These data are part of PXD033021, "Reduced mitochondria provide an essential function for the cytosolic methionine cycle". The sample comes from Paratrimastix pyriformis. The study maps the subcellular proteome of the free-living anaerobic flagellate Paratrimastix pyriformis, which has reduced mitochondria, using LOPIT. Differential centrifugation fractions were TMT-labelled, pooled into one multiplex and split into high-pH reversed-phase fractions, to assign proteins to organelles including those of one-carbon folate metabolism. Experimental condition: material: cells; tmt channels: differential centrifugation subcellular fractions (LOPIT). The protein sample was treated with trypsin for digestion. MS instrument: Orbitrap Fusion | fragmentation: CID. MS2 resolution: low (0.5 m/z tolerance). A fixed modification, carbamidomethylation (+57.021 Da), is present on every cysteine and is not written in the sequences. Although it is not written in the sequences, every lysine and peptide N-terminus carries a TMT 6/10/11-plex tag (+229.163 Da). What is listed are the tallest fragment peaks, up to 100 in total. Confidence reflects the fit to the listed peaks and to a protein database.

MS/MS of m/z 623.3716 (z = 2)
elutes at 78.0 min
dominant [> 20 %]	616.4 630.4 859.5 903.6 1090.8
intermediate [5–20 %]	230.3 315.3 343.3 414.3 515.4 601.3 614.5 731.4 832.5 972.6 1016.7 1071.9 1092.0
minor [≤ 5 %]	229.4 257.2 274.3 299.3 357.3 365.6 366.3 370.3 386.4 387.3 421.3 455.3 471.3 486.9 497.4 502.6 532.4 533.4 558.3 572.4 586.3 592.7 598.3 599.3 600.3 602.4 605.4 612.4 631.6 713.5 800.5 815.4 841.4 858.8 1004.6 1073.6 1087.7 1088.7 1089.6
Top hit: LATDTQLVR, probability 99%
Matched intensity: 68%; Backbone bonds with an ion: 7 of 8; Source protein: T-complex protein 1 subunit zeta 2 (PAPYR_10494, A0ABQ8U8P9); Residues: 188-196; Protein's organism: Paratrimastix pyriformis; Precursor neutral mass: 1244.729 Da; Order taken from the database: T5-Q6
Peaks accounted for:
y(2)-NH3: 257.2
y(2): 274.3
a(1): 315.3
b(1): 343.3
y(6)^2+: 366.3
y(3)-NH3: 370.3
a(2): 386.4
b(2): 414.3
b(3) or y(4): 515.4
b(4)-H2O: 612.4
prec-H2O^2+: 614.5
y(5): 616.4
b(4): 630.4
y(7): 832.5
b(6): 859.5
y(8): 903.6
b(7): 972.6
b(8): 1071.9